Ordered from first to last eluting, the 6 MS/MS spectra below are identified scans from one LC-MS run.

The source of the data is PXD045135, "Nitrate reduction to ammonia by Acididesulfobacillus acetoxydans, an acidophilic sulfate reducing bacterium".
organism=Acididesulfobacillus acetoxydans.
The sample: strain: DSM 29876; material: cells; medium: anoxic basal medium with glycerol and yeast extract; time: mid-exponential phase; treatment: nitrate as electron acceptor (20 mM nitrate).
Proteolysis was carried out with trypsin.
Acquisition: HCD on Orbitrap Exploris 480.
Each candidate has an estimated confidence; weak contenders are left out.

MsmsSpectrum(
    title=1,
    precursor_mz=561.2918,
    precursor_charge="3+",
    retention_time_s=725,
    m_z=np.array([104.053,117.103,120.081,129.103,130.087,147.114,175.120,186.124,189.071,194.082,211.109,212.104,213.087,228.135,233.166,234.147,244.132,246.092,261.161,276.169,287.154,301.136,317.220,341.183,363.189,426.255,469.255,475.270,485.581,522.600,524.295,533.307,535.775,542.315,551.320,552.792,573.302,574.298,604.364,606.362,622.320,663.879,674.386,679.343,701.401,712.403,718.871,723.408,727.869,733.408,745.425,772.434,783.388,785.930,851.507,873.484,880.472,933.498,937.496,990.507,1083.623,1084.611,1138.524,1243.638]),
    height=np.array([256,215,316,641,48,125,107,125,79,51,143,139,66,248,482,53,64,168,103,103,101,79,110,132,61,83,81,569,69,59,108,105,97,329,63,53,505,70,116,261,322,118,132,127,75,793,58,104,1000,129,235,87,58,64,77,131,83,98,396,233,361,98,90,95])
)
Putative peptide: VQPNPTDRNVEDGLK, high
Ions assigned:
727.869	y(13)^2+
129.103	y(1)-H2O
622.320	y(11)^2+
228.135	b(2)
211.109	b(2)-NH3
679.343	y(12)^2+
147.114	y(1)
317.220	y(3)
1243.638	y(11)
485.581	y(13)^3+
718.871	y(13)-H2O^2+
783.388	y(14)-NH3^2+
130.087	y(1)-NH3
Probably mixed in: IFPDKPITAKPAETR (3+, m/z 561.98): y(1) 175.120, b(2) 261.161, y(2) 276.169, y(5) 573.302, y(6) 701.401, y(7) 772.434, y(8) 873.484, y(10) 1083.623

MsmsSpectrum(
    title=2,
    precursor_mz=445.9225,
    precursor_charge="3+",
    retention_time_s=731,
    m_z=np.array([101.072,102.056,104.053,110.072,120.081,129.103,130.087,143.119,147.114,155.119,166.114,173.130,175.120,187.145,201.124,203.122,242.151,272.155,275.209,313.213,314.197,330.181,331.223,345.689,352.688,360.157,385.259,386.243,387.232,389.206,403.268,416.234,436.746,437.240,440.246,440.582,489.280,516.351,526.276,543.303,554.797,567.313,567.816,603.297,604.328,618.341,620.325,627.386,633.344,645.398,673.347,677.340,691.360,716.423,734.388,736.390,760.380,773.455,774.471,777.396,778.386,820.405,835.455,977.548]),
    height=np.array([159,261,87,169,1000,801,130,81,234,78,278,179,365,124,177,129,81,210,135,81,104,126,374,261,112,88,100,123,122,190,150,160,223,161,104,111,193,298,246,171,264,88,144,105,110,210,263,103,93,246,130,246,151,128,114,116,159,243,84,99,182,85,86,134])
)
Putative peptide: KVMGFGAEIQKK, very high
Ions assigned:
120.081	imm(F)
129.103	y(1)-H2O
331.223	a(3)
516.351	y(4)
554.797	y(10)^2+
620.325	b(6)
102.056	imm(E)
645.398	y(5)
773.455	y(7)
147.114	y(1)
489.280	y(9)^2+
416.234	b(4)
101.072	imm(Q)
691.360	b(7)
403.268	y(3)
275.209	y(2)
977.548	y(9)
130.087	y(1)-NH3
673.347	b(7)-H2O
716.423	y(6)
386.243	y(3)-NH3
387.232	y(7)^2+
440.582	prec-NH3^3+ M+1
604.328	y(11)^2+
603.297	b(6)-NH3
314.197	y(5)-H2O^2+
440.246	prec-NH3^3+
627.386	y(5)-H2O
385.259	y(3)-H2O
104.053	imm(M)
820.405	b(8)
242.151	int. IQ

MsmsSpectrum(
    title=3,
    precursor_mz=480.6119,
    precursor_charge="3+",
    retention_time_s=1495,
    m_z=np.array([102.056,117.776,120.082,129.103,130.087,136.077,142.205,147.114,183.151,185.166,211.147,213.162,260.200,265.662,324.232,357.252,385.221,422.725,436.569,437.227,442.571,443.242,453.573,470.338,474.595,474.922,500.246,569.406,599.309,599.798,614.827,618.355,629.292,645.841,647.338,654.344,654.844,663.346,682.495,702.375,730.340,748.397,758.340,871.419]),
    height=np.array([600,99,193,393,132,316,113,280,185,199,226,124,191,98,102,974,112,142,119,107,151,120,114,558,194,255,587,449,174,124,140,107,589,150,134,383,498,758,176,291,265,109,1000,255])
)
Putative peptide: RVEDEELVLPLK, very high
Ions assigned:
758.340	b(6)
357.252	y(3)
102.056	imm(E)
629.292	b(5)
500.246	b(4)
470.338	y(4)
569.406	y(5)
129.103	y(1)-H2O
147.114	y(1)
730.340	a(6)
871.419	b(7)
211.147	int. LP
185.166	int. LV-CO
120.082	b(2)-NH3^2+
260.200	y(2)
183.151	int. LP-CO
682.495	y(6)
130.087	y(1)-NH3
213.162	int. LV
385.221	b(3)
324.232	int. LPL

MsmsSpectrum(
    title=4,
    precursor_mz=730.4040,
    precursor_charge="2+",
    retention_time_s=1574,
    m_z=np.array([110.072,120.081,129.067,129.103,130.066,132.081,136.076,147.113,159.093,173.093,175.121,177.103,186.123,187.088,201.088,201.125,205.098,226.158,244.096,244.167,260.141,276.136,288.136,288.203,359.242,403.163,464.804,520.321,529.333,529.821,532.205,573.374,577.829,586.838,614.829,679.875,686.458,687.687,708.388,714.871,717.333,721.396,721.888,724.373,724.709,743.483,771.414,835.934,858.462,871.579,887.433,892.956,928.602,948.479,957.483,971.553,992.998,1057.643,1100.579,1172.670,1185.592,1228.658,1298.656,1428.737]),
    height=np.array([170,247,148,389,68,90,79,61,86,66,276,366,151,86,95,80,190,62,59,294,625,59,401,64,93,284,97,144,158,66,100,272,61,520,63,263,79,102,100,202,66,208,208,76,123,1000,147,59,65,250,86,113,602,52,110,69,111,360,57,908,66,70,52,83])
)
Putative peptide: TWDEGKGITLALR, very high
Ions assigned:
743.483	y(7)
1172.670	y(11)
260.141	a(2)
928.602	y(9)
586.838	y(11)^2+
288.136	b(2)
1057.643	y(10)
403.163	b(3)
175.121	y(1)
573.374	y(5)
679.875	y(12)^2+
871.579	y(8)
721.396	prec-H2O^2+
721.888	prec-NH3^2+
529.333	y(10)^2+
186.123	int. GK
520.321	y(10)-H2O^2+
532.205	b(4)
464.804	y(9)^2+
359.242	y(3)
887.433	b(8)
159.093	imm(W)
686.458	y(6)
717.333	b(6)
288.203	y(2)
577.829	y(11)-H2O^2+
Probably mixed in: GFAENELAEQELSERELPK (3+, m/z 730.37): y(1) 147.113, b(2) 205.098, y(2) 244.167, b(3) 276.136, y(8) 971.553, y(10) 1228.658, y(12) 1428.737

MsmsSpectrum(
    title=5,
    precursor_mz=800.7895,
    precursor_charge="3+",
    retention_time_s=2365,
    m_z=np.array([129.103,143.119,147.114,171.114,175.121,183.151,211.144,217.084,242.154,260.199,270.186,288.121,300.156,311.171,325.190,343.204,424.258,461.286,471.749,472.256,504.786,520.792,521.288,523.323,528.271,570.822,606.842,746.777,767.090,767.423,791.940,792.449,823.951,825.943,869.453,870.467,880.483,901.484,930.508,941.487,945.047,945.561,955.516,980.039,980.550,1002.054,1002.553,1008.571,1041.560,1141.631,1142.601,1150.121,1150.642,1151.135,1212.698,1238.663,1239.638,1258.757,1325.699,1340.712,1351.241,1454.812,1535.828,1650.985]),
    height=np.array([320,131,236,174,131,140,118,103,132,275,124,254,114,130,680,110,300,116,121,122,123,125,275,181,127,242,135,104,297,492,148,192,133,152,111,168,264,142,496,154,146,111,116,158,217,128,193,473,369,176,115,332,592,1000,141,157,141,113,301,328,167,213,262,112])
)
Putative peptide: LGATVVPINPLSTEPELLHIMR, high
Ions assigned:
325.190	b(4)-H2O
930.508	y(16)^2+
1008.571	y(8)
1325.699	y(11)
424.258	b(5)-H2O
1535.828	y(13)
980.550	y(17)^2+ M+1
523.323	b(6)-H2O
171.114	b(2)
980.039	y(17)^2+
1238.663	y(10)
242.154	b(3)
143.119	a(2)
175.121	y(1)
528.271	int. PLSTE
504.786	y(8)^2+
945.561	b(10)-NH3
343.204	b(4)

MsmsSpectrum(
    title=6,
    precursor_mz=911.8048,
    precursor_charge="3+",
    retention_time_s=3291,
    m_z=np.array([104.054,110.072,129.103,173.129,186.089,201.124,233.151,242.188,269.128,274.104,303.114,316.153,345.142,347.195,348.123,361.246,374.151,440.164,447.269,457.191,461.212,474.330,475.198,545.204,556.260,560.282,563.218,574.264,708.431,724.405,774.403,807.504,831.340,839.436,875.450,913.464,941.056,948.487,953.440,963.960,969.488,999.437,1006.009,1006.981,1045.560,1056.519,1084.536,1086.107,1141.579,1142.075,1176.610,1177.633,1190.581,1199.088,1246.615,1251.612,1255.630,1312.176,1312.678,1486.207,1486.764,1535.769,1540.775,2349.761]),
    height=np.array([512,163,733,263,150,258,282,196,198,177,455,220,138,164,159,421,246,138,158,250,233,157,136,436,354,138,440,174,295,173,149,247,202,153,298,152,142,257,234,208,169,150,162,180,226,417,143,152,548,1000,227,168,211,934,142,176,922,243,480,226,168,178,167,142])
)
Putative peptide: TGDASMPGNPALNSSDLANLVAYLKTL, high
Ions assigned:
104.054	imm(M)
563.218	b(6)
545.204	b(6)-H2O
361.246	y(3)
708.431	y(6)
233.151	y(2)
807.504	y(7)
316.153	int. SDL
831.340	b(9)
269.128	int. PGN
274.104	b(3)
474.330	y(4)
1086.107	y(21)^2+
999.437	b(11)
345.142	b(4)
Probably mixed in: MGNATVVDTMIIDGLTDAFHNIHMGLTAENIAEK (4+, m/z 911.45): b(3) 303.114, y(3) 347.195, b(4) 374.151, b(5) 475.198, b(6) 574.264, y(7) 774.403, y(8) 875.450, y(10) 1045.560